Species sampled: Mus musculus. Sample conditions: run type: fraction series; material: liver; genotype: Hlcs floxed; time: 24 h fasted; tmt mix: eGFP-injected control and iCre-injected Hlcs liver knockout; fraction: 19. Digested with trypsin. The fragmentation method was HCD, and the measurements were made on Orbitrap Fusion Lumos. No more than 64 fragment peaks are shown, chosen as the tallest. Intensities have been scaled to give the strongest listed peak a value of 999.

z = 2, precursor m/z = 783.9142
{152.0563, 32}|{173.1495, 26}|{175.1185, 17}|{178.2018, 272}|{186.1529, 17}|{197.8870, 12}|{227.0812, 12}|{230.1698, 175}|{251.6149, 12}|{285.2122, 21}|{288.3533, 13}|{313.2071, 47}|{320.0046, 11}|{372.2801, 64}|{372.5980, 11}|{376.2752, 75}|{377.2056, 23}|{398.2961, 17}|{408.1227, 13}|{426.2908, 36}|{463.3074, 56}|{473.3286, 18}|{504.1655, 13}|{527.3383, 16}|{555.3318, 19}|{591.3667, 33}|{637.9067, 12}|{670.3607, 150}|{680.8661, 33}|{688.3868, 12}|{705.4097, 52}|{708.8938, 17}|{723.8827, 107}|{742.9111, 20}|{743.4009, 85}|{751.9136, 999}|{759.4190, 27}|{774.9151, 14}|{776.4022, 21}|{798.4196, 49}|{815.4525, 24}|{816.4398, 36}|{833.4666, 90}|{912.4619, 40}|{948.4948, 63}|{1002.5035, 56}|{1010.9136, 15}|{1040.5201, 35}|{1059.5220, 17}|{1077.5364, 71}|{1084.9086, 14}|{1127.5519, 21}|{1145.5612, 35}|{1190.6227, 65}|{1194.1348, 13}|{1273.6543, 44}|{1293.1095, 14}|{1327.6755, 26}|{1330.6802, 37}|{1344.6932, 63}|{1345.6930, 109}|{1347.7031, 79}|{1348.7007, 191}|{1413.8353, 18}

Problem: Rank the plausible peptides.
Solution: [+229.1629]-M[+15.9949]IEDQNQSK[+229.1629], probability 99%

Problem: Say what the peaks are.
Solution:
| m/z | ion |
|---|---|
| 751.9136 | precursor-CH4SO 2+ |
| 230.1698 | tag ion |
| 670.3607 | b4-CH4SO |
| 833.4666 | y5 |
| 376.2752 | y1 |
| 1077.5364 | y7 |
| 1190.6227 | y8 |
| 948.4948 | y6 |
| 463.3074 | y2 |
| 705.4097 | y4 |
| 798.4196 | b5-CH4SO |
| 912.4619 | b6-CH4SO |
| 816.4398 | y5-NH3 |
| 426.2908 | b2-CH4SO |
| 1040.5201 | b7-CH4SO |
| 591.3667 | y3 |
| 815.4525 | y5-H2O |
| 377.2056 | b1 |
| 1127.5519 | b8-CH4SO |
| 555.3318 | b3-CH4SO |
| 1059.5220 | y7-H2O |
| 774.9151 | precursor-H2O 2+ |
| 688.3868 | y4-NH3 |